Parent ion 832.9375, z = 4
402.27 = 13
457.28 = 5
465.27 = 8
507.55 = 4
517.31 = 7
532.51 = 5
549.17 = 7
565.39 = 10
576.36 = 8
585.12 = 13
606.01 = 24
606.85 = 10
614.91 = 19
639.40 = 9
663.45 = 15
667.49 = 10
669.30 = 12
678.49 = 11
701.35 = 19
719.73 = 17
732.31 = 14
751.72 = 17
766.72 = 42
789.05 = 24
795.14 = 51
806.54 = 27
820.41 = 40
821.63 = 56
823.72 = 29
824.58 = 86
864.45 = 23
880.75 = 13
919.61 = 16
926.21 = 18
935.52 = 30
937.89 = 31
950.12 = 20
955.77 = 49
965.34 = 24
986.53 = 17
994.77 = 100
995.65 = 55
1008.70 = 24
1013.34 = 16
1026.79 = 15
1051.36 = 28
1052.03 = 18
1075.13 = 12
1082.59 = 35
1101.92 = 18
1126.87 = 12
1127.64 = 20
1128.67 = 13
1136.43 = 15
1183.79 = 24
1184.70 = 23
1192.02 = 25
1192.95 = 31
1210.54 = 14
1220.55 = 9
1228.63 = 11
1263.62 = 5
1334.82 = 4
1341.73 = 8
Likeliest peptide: S[+27.9949]IVHPSYNSNTLNNDIMLIKLKSAASLNSR
Chance of being right: 20%
Next best: [+27.9949]-SIVHPSYNSNTLNNDIMLIKLKSAASLNSR (prob. 15%); anything else (prob. 65%)
Observed mass: 3327.721 Da
Peak assignments (first sequence):
y5: 576.36
y14^2: 766.72
y15^3: 549.17
y16^2: 880.75
y17^2: 937.89
y18^2: 994.77
y19^2: 1051.36
y20^2: 1101.92
y26^3: 955.77
b4: 465.27
b9: 1013.34
b9^2: 507.55
b10: 1127.64
b11: 1228.63
b11^2: 614.91
b17^2: 965.34
b11-H2O: 1210.54
b12 or b24^2: 1341.73
b10 iso1: 1128.67

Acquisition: The sample was prepared from Arabidopsis thaliana. Protease for the digest: trypsin. For these measurements the instrument was LTQ Orbitrap Velos. Fragments were measured at unit resolution, so match them within 0.5 m/z.